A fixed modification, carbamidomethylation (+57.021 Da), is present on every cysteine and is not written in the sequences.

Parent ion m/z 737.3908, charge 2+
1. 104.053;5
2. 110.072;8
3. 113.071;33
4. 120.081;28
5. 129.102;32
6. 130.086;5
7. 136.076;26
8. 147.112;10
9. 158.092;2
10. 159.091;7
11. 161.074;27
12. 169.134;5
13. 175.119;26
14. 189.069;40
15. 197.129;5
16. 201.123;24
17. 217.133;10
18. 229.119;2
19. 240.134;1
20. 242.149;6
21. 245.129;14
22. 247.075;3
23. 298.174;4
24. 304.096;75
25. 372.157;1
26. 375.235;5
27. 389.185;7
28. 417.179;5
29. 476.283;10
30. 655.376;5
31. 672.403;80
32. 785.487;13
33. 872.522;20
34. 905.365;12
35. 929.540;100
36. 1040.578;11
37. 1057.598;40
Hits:
* GMDLQGSLPVTSLR (prob. 99%)
Formula: C62H108N18O21S
Monoisotopic mass: 1472.7657 Da
Precursor mass error: +0.9 ppm
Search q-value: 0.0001
Order not shown by the fragments: G1-M2, P9-V10, S12-L13
Annotated peaks: 175.119 (y1), 375.235 (y3), 476.283 (y4), 672.403 (y6), 785.487 (y7), 872.522 (y8), 929.540 (y9), 1057.598 (y10), 189.069 (b2), 304.096 (b3), 417.179 (b4), 158.092 (y1-NH3), 655.376 (y6-NH3), 1040.578 (y10-NH3), 161.074 (a2), 389.185 (a4), 169.134 (internal-PV-CO), 197.129 (internal-PV), 201.123 (internal-SL), 229.119 (internal-DL), 242.149 (internal-LQ), 247.075 (internal-MD), 298.174 (internal-SLP), 104.053 (M immonium)

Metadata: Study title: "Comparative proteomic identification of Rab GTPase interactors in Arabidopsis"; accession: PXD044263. In terms of species, the sample is from Arabidopsis thaliana. Sample details: strain: Col-0; material: roots; treatment: naphthyl acetic acid; dose: 5 µM; time: 3 days after treatment (17 days growth); medium: 0.3x Murashige and Skoog, 1% sucrose, liquid; extract: anti-GFP co-immunoprecipitation of crosslinked microsomes. Proteins were cut into peptides with trypsin. The experiment used Q Exactive as its mass spectrometer.